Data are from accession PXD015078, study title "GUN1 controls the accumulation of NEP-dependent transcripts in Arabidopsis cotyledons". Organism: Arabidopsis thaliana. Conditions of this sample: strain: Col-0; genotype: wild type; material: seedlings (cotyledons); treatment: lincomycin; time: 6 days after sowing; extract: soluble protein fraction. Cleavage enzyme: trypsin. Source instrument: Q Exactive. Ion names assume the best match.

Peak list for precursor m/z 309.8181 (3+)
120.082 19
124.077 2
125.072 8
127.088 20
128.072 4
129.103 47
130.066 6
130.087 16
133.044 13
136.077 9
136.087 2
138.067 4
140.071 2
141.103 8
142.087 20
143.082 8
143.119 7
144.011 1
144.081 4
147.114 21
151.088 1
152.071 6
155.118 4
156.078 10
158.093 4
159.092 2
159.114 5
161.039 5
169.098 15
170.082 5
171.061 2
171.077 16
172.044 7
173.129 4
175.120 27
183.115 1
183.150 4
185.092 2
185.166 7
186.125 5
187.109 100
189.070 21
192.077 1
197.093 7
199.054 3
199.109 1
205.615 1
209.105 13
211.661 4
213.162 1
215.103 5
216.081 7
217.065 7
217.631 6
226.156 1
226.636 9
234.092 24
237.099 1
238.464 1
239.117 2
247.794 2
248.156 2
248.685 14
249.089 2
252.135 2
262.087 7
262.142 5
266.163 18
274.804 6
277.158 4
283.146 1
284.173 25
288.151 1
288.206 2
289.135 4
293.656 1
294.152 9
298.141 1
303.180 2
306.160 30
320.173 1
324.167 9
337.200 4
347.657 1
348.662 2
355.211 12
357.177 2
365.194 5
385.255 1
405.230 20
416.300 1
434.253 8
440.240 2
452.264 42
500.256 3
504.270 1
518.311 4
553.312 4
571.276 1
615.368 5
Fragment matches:
147.11	y1+
284.17	y2+
355.21	y3+
452.26	y4+
226.64	y4++
553.31	y5+
277.16	y5++
357.18	y6++
215.10	b2+
129.10	y1-H2O+
130.09	y1-NH3+
266.16	y2-H2O+
337.20	y3-H2O+
434.25	y4-H2O+
348.66	y6-NH3++
197.09	b2-H2O+
187.11	a2+
306.16	int. PAH
133.04	Imm-C(cam)
Peptide call: DVC(+57.02)TPAHK (firm)
Modified residues: carbamidomethylation on C3
Formula: C38H62N12O13S
Theoretical neutral mass: 926.4280 Da
Mass error: +4.8 ppm
Share of listed intensity explained: 44%
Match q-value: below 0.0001
Neutral mass: 926.432 Da